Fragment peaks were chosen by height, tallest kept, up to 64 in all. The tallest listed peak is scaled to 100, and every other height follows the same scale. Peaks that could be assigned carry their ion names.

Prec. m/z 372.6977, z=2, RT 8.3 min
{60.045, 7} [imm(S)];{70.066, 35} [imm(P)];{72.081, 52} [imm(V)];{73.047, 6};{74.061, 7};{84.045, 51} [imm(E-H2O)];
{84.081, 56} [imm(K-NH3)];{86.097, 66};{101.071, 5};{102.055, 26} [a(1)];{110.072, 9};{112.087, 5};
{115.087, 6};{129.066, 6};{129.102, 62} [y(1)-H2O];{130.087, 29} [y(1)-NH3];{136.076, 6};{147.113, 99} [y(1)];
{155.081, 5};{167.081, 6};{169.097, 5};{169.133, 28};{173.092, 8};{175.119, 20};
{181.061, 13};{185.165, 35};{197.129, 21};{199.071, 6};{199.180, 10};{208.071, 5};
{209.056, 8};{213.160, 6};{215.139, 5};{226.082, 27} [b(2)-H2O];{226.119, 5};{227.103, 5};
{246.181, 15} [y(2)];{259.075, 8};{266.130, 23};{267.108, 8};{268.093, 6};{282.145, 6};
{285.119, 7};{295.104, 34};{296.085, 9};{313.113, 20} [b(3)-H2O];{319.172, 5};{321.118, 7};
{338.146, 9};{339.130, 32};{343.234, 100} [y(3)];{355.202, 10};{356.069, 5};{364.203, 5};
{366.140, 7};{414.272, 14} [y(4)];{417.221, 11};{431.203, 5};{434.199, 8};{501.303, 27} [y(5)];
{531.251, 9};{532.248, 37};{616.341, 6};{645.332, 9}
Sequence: ENSAPVK (very high)
Formula: C31H53N9O12
Mass error: -0.7 ppm

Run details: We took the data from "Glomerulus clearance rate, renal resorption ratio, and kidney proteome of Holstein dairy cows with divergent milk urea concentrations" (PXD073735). organism=Bos taurus. Sample details: strain: German Holstein; material: kidney cortex and medulla; medium: total mixed ration, 15% crude protein. enzyme=trypsin. Data were collected on Q Exactive HF.